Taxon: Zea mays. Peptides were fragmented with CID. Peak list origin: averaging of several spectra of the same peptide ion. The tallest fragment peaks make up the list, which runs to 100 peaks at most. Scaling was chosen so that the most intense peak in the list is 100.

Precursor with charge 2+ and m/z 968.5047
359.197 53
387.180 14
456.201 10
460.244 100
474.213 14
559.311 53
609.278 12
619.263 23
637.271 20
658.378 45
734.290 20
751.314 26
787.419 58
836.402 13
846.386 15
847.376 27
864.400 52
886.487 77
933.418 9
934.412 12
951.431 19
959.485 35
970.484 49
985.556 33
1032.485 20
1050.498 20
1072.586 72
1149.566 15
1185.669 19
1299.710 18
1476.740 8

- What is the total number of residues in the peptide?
  18 residues.

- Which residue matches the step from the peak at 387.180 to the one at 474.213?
  The gap is 87.033, which matches serine (S), residue mass 87.032.

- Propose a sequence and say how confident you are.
  LGTDSYNLSVVEVVTPSR (prob. 0.99)

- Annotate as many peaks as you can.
  - 359.20: y3
- 460.24: y4
- 559.31: y5
- 658.38: y6
- 787.42: y7
- 886.49: y8
- 985.56: y9
- 1072.59: y10
- 1185.67: y11
- 1299.71: y12
- 387.18: b4
- 474.21: b5
- 637.27: b6
- 751.31: b7
- 864.40: b8
- 951.43: b9
- 1050.50: b10
- 1149.57: b11
- 1476.74: b14
- 456.20: b5-H2O
- 619.26: b6-H2O
- 734.29: b7-NH3
- 846.39: b8-H2O
- 847.38: b8-NH3
- 933.42: b9-H2O
- 934.41: b9-NH3
- 1032.49: b10-H2O
- 609.28: a6
- 836.40: a8
- 959.49: prec-H2O(2+)

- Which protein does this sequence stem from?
  Calcium sensing receptor, chloroplastic (B6TVL4), residues 341 to 358.

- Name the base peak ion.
  The ion y4 accounts for m/z 460.244: the last 4 residues (TPSR), charge 1+.

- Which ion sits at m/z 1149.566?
  The signal at m/z 1149.566 is annotated b11: the first 11 residues (LGTDSYNLSVV), charge 1+.